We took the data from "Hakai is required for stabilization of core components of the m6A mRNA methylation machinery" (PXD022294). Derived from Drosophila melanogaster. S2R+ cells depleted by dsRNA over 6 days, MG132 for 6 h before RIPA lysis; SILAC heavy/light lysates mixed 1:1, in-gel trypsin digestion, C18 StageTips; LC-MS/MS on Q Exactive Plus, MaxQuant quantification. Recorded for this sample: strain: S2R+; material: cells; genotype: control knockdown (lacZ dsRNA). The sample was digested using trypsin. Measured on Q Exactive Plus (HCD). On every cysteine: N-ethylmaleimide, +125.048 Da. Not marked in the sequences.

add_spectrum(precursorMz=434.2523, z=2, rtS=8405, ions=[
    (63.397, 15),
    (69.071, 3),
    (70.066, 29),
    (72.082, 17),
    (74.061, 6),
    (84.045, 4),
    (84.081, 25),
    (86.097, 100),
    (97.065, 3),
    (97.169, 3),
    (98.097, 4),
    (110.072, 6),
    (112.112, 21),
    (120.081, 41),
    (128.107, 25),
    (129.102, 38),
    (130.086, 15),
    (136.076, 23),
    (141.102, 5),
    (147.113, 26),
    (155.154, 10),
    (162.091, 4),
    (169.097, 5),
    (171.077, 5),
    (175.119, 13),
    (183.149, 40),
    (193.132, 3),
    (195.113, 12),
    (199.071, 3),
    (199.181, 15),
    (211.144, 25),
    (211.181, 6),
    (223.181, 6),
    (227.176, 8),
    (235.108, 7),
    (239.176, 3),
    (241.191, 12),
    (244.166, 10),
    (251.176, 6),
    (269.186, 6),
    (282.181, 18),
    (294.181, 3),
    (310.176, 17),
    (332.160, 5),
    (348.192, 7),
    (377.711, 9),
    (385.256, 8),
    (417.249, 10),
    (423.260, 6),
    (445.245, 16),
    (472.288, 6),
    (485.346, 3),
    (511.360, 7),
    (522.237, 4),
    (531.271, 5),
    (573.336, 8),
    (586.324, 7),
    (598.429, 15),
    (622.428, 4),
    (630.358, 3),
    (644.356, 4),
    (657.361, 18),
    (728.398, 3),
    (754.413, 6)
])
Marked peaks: 84.081 is imm. K-NH3, 86.097 is imm. L/I, 112.112 is a1, 129.102 is y1-H2O, 130.086 is y1-NH3, 136.076 is imm. Y, 147.113 is y1, 183.149 is a2, 193.132 is b2-H2O, 211.144 is b2, 235.108 is int. AY, 282.181 is b3, 310.176 is y2, 348.192 is int. AYL, 417.249 is a4, 423.260 is y3, 445.245 is b4, 586.324 is y4, 657.361 is y5, 728.398 is y6
Peptide call: [+26.0157]-IAAYLYK
Est. probability: 85%
Alternative assignments: something else - 15%
Modified residues: an acetaldehyde adduct on the N-terminus | Backbone bonds with an ion: 6 of 6 | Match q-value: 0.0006 | Organism: Drosophila melanogaster | Measured neutral mass: 866.490 Da